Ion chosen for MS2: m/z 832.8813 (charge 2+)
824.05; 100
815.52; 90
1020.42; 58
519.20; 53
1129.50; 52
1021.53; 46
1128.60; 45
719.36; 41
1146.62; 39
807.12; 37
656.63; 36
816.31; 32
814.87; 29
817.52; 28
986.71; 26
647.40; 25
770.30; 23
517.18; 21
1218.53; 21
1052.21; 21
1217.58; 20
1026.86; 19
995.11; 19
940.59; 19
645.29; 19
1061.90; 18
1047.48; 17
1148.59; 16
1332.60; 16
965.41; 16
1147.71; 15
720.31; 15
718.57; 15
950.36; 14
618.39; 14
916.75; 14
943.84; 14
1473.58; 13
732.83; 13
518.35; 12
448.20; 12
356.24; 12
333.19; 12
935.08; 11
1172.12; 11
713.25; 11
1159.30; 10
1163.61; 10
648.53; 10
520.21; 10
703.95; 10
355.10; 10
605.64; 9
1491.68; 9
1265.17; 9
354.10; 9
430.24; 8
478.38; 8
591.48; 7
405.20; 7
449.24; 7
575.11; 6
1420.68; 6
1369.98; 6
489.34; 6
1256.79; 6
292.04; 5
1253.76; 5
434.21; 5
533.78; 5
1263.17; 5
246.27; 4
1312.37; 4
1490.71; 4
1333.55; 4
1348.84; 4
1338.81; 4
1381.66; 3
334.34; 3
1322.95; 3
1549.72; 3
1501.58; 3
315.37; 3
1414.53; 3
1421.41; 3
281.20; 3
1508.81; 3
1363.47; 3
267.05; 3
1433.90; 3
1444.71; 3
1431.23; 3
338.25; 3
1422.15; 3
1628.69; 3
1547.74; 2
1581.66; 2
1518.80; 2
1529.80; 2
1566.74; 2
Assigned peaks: 246.27 = y2, 333.19 = y3, 354.10 = b3, 430.24 = y4-H2O, 448.20 = y4, 489.34 = a4, 517.18 = b4, 519.20 = y5, 520.21 = y5 iso1, 618.39 = y6, 645.29 = b5, 647.40 = y11-H2O^2, 656.63 = y11^2, 703.95 = y12-H2O^2, 719.36 = y7, 720.31 = y7 iso1, 824.05 = prec-H2O^2, 1020.42 = y9, 1021.53 = y9 iso1, 1047.48 = b8, 1129.50 = b9-NH3, 1146.62 = b9, 1147.71 = b9 iso1, 1148.59 = y10, 1217.58 = b10, 1332.60 = b11, 1333.55 = b11 iso1, 1473.58 = b13-NH3, 1490.71 = b13
Proposed peptide: (pyro)-QELYQWDTVADSAR - almost certain, 99%
Modified residues: cyclisation to pyroglutamate on the N-terminus | Theoretical neutral mass: 1663.7478 Da | Cleavages seen: 10 of 13 | Precursor neutral mass: 1663.748 Da | Residues the ladder does not order: Q1-L3, W6-D7

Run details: The sample comes from Arabidopsis thaliana. For digestion, trypsin was used. Instrument of acquisition: LTQ Orbitrap Velos. Expect fragment mass errors of up to 0.5 m/z.